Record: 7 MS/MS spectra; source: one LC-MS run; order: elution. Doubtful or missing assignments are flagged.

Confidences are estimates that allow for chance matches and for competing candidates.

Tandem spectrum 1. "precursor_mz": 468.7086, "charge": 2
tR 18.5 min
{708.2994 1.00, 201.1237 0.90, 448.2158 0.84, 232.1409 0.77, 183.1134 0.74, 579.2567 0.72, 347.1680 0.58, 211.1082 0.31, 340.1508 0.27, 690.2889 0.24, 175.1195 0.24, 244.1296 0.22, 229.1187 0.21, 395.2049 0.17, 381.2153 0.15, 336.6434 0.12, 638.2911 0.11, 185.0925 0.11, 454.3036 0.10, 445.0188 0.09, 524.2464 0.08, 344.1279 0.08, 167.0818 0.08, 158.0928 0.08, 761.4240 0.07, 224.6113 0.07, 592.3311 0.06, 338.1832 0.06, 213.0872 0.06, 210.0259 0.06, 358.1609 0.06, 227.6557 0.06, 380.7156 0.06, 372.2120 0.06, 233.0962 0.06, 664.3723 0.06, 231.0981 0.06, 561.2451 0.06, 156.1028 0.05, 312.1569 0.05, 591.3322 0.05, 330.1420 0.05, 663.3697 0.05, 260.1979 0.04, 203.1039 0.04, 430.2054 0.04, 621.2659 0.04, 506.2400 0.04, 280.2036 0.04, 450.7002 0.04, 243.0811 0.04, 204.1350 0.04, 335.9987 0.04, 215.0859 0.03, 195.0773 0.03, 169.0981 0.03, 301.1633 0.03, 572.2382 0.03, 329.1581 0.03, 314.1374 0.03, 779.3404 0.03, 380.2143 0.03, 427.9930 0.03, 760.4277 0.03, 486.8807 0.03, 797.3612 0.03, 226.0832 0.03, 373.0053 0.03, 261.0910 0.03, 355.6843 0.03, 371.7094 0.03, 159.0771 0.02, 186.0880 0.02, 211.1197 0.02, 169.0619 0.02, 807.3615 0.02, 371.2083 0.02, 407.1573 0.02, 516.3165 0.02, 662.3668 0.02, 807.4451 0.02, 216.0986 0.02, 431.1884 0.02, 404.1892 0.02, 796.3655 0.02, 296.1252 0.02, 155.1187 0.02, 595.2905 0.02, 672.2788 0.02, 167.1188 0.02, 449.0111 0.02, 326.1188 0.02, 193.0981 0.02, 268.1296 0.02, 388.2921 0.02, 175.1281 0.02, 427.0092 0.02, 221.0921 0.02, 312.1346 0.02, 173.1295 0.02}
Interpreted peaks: 175.12 = y1 | 232.14 = y2 | 347.17 = y3 | 448.22 = y4 | 224.61 = y4++ | 579.26 = y5 | 708.30 = y6 | 807.36 = y7 | 404.19 = y7++ | 229.12 = b2 | 358.16 = b3 | 158.09 = y1-NH3 | 329.16 = y3-H2O | 330.14 = y3-NH3 | 430.21 = y4-H2O | 431.19 = y4-NH3 | 216.10 = y4-NH3++ | 561.25 = y5-H2O | 690.29 = y6-H2O | 211.11 = b2-H2O | 340.15 = b3-H2O | 572.24 = b5-H2O | 201.12 = a2 | 215.09 = internal MT-H2O | 233.10 = internal MT | 243.08 = internal EM-H2O | 261.09 = internal EM
Possible sequences: {"EVEMTN[+0.9840]GR": "99%"}
Intensity explained: 62%
Cleavages seen: 7 of 7
Taxon: Chlamydomonas reinhardtii

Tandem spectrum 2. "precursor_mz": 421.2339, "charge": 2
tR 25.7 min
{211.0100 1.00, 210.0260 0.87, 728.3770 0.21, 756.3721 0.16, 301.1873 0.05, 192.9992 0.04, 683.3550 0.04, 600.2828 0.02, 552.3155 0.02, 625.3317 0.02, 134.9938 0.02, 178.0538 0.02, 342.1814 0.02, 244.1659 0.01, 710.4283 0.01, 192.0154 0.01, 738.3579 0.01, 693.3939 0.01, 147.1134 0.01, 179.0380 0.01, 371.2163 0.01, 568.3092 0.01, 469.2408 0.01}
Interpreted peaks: 147.11 = y1 | 244.17 = y2 | 301.19 = y3 | 469.24 = y5 | 600.28 = y6 | 728.38 = y7
Possible sequences: {"LKMGE[-18.0106]GPK": "40%", "anything else": "60%"}

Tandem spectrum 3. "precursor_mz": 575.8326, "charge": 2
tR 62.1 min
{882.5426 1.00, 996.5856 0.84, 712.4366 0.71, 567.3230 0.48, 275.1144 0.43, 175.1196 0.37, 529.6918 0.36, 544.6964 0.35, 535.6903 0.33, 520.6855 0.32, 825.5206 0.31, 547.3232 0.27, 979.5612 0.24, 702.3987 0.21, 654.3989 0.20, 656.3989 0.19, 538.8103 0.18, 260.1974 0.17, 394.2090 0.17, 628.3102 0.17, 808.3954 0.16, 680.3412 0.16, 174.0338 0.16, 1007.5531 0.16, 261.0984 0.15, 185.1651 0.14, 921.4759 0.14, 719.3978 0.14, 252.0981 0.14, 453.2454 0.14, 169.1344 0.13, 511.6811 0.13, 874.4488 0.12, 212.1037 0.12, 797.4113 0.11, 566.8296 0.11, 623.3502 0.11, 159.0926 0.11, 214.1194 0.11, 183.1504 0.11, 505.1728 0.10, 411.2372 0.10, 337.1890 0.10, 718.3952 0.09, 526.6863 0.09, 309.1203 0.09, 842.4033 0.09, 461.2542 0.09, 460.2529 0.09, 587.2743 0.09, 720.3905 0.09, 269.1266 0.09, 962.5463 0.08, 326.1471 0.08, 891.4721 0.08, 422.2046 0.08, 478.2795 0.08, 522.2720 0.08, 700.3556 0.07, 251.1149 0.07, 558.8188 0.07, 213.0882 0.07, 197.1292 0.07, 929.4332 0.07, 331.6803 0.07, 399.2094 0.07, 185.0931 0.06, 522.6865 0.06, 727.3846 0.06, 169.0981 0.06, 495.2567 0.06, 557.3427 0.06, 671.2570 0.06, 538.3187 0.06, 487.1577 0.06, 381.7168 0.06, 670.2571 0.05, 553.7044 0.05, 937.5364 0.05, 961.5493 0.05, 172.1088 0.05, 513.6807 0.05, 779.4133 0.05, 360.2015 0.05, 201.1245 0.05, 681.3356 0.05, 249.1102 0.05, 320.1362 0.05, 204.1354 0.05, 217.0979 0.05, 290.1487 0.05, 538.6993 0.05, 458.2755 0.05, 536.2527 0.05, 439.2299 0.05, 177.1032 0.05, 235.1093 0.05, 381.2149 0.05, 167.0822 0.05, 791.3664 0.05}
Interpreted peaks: 260.20 = y2 | 712.44 = y6 | 825.52 = y7 | 882.54 = y8 | 996.59 = y9 | 547.32 = y10++ | 269.13 = b3 | 326.15 = b4 | 439.23 = b5 | 536.25 = b6 | 891.47 = b9 | 979.56 = y9-NH3 | 538.32 = y10-H2O++ | 538.81 = y10-NH3++ | 251.11 = b3-H2O | 252.10 = b3-NH3 | 309.12 = b4-NH3 | 422.20 = b5-NH3 | 874.45 = b9-NH3 | 411.24 = a5 | 566.83 = prec-H2O++ | 567.32 = prec-NH3++ | 381.21 = internal GLD[-18.0106]L | 453.25 = internal D[-18.0106]LNK
Possible sequences: {"GPNGLD[-18.0106]LNKLK": "80%", "anything else": "20%"}

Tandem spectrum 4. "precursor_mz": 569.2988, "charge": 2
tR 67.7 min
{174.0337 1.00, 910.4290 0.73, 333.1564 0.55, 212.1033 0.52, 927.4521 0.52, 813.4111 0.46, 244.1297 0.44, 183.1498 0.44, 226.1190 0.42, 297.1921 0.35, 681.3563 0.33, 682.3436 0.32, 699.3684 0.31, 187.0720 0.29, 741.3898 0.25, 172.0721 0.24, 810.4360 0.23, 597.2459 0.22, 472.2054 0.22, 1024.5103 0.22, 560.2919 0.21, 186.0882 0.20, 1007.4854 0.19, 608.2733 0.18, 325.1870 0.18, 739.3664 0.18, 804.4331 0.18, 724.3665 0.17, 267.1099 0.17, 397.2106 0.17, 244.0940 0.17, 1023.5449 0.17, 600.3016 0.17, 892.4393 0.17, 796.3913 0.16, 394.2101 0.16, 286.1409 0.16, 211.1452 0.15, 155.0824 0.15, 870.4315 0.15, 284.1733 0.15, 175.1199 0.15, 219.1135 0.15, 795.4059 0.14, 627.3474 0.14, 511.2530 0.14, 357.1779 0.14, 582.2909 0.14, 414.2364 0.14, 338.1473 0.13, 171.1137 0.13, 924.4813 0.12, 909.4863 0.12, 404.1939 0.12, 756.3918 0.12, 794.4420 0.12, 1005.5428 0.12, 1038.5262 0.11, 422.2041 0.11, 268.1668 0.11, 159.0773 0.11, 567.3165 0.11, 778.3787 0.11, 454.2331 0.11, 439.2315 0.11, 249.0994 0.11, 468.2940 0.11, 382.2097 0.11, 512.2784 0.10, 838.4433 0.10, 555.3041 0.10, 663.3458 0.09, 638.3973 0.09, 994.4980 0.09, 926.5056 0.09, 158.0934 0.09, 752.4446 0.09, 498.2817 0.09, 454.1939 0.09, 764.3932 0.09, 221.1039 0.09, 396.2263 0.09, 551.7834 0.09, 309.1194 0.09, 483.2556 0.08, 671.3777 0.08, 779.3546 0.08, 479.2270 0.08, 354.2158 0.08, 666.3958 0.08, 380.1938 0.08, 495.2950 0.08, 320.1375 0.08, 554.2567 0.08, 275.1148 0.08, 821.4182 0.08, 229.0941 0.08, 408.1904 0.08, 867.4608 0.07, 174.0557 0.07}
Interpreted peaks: 244.13 = y2 | 414.24 = y4 | 600.30 = y6 | 810.44 = y8 | 867.46 = y9 | 924.48 = y10 | 1038.53 = y11 | 724.37 = b8 | 226.12 = y2-H2O | 396.23 = y4-H2O | 397.21 = y4-NH3 | 582.29 = y6-H2O | 454.23 = y10-NH3++ | 511.25 = y11-NH3++ | 408.19 = b5-NH3 | 560.29 = prec-H2O++
Possible sequences: {"VNGGPLGEGLD[-18.0106]K": "70%", "anything else": "30%"}

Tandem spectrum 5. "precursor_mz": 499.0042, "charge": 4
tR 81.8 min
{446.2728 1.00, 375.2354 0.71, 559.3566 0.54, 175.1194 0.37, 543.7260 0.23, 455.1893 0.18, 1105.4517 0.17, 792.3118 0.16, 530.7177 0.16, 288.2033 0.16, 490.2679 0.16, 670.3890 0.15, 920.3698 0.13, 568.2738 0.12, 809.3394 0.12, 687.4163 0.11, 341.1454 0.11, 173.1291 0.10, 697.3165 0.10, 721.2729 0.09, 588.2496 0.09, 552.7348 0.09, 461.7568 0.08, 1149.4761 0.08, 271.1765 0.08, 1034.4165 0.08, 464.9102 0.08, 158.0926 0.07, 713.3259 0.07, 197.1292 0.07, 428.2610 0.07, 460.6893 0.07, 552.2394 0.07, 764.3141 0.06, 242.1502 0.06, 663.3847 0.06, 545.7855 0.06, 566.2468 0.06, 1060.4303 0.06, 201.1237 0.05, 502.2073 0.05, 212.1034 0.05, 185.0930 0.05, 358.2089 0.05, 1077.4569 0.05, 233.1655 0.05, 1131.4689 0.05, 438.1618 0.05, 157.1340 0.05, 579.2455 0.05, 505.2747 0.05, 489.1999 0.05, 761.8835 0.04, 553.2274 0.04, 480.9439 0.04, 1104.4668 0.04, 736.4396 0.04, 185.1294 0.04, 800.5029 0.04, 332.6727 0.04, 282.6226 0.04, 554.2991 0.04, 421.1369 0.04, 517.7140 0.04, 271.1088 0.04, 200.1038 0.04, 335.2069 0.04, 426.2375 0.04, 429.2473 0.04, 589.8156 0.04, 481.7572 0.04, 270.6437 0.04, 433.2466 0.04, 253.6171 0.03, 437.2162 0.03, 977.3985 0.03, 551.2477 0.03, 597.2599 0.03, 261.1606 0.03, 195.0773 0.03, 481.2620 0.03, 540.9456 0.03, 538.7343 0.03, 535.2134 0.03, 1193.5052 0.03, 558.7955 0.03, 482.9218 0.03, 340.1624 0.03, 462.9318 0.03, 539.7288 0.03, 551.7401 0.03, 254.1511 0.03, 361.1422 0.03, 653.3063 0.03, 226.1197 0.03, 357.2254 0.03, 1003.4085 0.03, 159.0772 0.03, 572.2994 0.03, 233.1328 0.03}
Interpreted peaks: 175.12 = y1 | 288.20 = y2 | 375.24 = y3 | 446.27 = y4 | 559.36 = y5 | 687.42 = y6 | 800.50 = y7 | 212.10 = b2 | 340.16 = b3 | 455.19 = b4 | 568.27 = b5 | 721.27 = b6 | 792.31 = b7 | 920.37 = b8 | 1193.51 = b11 | 158.09 = y1-NH3 | 271.18 = y2-NH3 | 357.23 = y3-H2O | 358.21 = y3-NH3 | 428.26 = y4-H2O | 429.25 = y4-NH3 | 670.39 = y6-NH3 | 335.21 = y6-H2O++ | 195.08 = b2-NH3 | 438.16 = b4-NH3 | 551.25 = b5-NH3 | 1003.41 = b9-H2O | 764.31 = a7 | 157.13 = internal AL-CO | 159.08 = internal AS | 173.13 = internal SL-CO | 185.13 = internal AL | 200.10 = internal AQ | 201.12 = internal SL | 226.12 = internal PQ | 242.15 = internal LQ | 341.15 = internal PQD
Possible sequences: {"NPQDIEAQTTALQIASLR + an aluminium ion in place of three protons (+23.958 Da) (site open)": "90%"}

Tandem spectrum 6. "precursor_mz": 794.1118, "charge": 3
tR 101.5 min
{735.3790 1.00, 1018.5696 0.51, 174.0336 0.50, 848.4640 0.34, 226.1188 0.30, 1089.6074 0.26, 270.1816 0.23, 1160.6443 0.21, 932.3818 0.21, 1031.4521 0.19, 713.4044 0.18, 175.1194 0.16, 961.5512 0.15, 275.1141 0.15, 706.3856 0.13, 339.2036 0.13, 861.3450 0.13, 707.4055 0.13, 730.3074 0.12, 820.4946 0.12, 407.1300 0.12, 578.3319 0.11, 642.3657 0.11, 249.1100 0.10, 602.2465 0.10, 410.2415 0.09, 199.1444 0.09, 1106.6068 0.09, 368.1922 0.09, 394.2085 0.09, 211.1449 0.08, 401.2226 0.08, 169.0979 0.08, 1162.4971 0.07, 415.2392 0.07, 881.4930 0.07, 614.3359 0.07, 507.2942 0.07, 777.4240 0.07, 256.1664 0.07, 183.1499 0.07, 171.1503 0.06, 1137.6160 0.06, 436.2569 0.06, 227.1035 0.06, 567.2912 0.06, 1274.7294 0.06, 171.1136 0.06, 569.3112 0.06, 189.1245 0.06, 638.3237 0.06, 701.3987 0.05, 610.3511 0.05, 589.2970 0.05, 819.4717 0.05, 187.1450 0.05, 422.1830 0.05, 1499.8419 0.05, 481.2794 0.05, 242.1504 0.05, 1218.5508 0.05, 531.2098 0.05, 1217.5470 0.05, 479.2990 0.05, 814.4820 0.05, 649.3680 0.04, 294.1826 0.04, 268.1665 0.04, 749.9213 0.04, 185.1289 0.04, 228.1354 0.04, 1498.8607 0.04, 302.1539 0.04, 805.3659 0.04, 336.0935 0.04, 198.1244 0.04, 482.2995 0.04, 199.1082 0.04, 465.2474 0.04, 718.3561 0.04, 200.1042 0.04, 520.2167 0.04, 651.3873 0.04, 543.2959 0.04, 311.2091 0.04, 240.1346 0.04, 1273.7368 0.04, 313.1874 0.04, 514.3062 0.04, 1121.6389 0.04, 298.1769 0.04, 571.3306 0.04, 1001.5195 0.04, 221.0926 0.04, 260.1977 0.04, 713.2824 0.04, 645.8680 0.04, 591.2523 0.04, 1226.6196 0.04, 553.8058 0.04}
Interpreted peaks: 175.12 = y1 | 567.29 = y5 | 638.32 = y6 | 735.38 = y7 | 368.19 = y7++ | 848.46 = y8 | 961.55 = y9 | 481.28 = y9++ | 1018.57 = y10 | 1089.61 = y11 | 1160.64 = y12 | 1273.74 = y13 | 701.40 = y14++ | 749.92 = y15++ | 199.14 = b2 | 270.18 = b3 | 401.22 = b4 | 514.31 = b5 | 571.33 = b6 | 642.37 = b7 | 713.40 = b8 | 881.49 = b10 | 1106.61 = b12 | 718.36 = y7-NH3 | 171.15 = a2 | 169.10 = internal AP | 171.11 = internal VA | 183.15 = internal IP-CO | 185.13 = internal IA | 198.12 = internal PQ-CO | 200.10 = internal GAA | 211.14 = internal IP | 226.12 = internal PQ | 240.13 = internal AAP | 242.15 = internal QI | 256.17 = internal IAA | 302.15 = internal VAM | 313.19 = internal QIA | 339.20 = internal PQI | 394.21 = internal PAPQ | 410.24 = internal APQI | 415.24 = internal VAML | 507.29 = internal PAPQI | 578.33 = internal PAPQIA | 1274.73 = y13 iso1
Possible sequences: {"VVAMLGAAPAPQIAAGIIPATFSGR selected as M+1": "99%"}
Intensity explained: 58%
Cleavages seen: 19 of 24
Taxon: Chlamydomonas reinhardtii

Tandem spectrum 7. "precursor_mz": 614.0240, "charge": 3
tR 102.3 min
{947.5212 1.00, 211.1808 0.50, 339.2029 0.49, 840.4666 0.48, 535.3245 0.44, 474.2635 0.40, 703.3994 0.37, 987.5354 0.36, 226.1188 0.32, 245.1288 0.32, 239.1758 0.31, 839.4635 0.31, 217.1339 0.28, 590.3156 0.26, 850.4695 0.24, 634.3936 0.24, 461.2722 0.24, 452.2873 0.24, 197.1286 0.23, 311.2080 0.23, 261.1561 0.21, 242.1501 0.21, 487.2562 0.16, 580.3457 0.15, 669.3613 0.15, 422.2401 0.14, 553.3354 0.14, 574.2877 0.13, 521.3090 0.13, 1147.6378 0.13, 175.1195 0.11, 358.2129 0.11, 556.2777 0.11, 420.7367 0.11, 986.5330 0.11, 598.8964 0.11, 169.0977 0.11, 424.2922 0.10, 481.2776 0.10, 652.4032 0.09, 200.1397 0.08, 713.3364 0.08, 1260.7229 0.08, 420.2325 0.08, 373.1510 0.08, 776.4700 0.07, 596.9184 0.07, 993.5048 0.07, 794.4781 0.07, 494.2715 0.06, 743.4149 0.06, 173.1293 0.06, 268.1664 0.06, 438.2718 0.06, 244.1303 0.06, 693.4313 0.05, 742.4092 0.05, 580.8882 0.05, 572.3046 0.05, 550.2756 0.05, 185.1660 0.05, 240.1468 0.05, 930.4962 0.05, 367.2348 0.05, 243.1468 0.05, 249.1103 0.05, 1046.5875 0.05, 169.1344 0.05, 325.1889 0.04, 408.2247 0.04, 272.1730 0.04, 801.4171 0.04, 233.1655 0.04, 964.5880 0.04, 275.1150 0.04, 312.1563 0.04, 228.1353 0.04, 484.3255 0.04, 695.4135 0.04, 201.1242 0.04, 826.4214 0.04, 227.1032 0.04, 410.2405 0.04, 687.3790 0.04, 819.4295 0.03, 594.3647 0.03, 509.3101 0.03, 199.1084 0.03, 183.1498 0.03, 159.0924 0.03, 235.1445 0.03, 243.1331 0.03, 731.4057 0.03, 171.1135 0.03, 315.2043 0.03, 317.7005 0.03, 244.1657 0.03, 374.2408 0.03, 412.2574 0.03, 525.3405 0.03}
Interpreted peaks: 261.16 = y2 | 374.24 = y3 | 461.27 = y4 | 590.32 = y5 | 703.40 = y6 | 850.47 = y7 | 947.52 = y8 | 474.26 = y8++ | 1046.59 = y9 | 1147.64 = y10 | 1260.72 = y11 | 242.15 = b3 | 339.20 = b4 | 410.24 = b5 | 580.35 = b7 | 693.43 = b8 | 794.48 = b9 | 243.15 = y2-H2O | 244.13 = y2-NH3 | 572.30 = y5-H2O | 930.50 = y8-NH3 | 776.47 = b9-H2O | 311.21 = a4 | 226.12 = internal PAG | 268.17 = internal AVP | 325.19 = internal VPAG | 358.21 = internal PFI | 452.29 = internal PAGLI | 487.26 = internal PFIE | 553.34 = internal PAGLIT | 574.29 = internal PFIES
Possible sequences: {"AAVPAGLITVPFIESINK": "99%"}
Intensity explained: 45%
Cleavages seen: 13 of 17
Taxon: Chlamydomonas reinhardtii
Peptide ends: one end was not made by the enzyme

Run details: The sample comes from Chlamydomonas reinhardtii. The protein sample was treated with trypsin for digestion. Which instrument? Orbitrap Exploris 480.